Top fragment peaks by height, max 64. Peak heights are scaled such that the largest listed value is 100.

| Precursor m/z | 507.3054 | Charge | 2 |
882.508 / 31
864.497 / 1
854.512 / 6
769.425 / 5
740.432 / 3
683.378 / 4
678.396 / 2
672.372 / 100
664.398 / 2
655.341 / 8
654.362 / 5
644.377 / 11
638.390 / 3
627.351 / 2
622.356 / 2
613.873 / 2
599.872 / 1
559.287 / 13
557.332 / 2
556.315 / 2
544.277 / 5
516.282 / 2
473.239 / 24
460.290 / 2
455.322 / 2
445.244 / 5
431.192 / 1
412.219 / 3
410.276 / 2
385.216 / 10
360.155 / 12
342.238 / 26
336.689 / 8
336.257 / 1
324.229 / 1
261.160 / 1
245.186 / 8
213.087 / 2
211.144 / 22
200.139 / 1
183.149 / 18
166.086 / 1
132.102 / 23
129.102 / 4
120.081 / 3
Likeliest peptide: KAPDFLPLL
ID confidence: almost certain
Modified residues: none
Chemical formula: C50H80N10O12
Bonds covered: 6 of 8
Protein match: Protein XRP2 (RP2, O75695)
Position in protein: 284-292
Species: Homo sapiens
Observed mass: 1012.596 Da
Residues whose order the peaks leave open: K1-A2, P3-D4
Fragment ions:
120.081 immonium F
132.102 y1
183.149 internal LP-CO
200.139 b2
211.144 internal LP
213.087 internal PD
245.186 y2
261.160 internal FL
324.229 y3-H2O
336.689 b6++
342.238 y3
360.155 internal PDF
385.216 b7++
412.219 b4
431.192 internal APDF
455.322 y4
473.239 internal PDFL
559.287 b5
644.377 a6
654.362 b6-H2O
655.341 b6-NH3
672.372 b6
683.378 internal PDFLPL
769.425 b7
854.512 a8
864.497 b8-H2O
882.508 b8

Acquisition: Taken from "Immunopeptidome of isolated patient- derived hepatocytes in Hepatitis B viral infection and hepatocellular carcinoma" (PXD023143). This one is from Homo sapiens. Conditions of this sample: extract: HLA-I bound peptides (immunoprecipitation). Protease treatment was omitted before the peptides were measured. The peptide ions were fragmented by HCD; the mass spectrometer was Orbitrap Fusion Lumos.